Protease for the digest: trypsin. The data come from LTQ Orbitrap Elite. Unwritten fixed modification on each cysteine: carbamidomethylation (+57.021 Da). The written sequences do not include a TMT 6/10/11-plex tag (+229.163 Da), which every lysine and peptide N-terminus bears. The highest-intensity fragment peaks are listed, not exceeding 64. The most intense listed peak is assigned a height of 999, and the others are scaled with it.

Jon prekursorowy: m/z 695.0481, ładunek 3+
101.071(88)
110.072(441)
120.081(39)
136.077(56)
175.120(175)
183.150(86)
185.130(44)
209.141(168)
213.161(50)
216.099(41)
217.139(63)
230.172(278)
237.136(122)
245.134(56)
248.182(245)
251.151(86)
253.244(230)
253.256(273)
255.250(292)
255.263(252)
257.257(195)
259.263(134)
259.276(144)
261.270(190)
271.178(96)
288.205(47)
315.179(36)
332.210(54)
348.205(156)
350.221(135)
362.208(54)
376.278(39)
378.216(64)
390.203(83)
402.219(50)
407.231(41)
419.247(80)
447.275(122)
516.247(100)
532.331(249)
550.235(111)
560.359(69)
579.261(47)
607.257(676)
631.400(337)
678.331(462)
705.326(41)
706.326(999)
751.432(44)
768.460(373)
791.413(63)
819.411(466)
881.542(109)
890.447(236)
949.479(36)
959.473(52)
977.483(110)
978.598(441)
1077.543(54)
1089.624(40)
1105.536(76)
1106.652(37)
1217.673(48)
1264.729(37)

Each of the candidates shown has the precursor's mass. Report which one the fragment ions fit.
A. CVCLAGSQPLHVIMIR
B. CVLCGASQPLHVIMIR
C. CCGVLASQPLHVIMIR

C fits best. The b and y ion matches total 13 for A, 15 for B and 18 for C.

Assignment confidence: confident
Annotated peaks:
mz,ion
101.071,immonium Q
110.072,immonium H
175.120,y1
185.130,internal-LA
209.141,internal-HV-28
213.161,internal-VL
216.099,internal-SQ
217.139,internal-IM-28
230.172,cleaved tag
237.136,internal-HV
245.134,internal-IM
251.151,internal-LH
271.178,y2-17
288.205,y2
348.205,internal-PLH
350.221,internal-LHV
362.208,a1
390.203,b1
402.219,y3-17
419.247,y3
447.275,internal-PLHV
532.331,y4
550.235,b2
560.359,internal-PLHVI
579.261,a3
607.257,b3
631.400,y5
678.331,a4
706.326,b4
751.432,y6-17
768.460,y6
791.413,a5
819.411,b5
881.542,y7
890.447,b6
949.479,a7
959.473,b7-18
977.483,b7
978.598,y8
1077.543,a8
1089.624,y9-17
1105.536,b8
1106.652,y9
1264.729,y11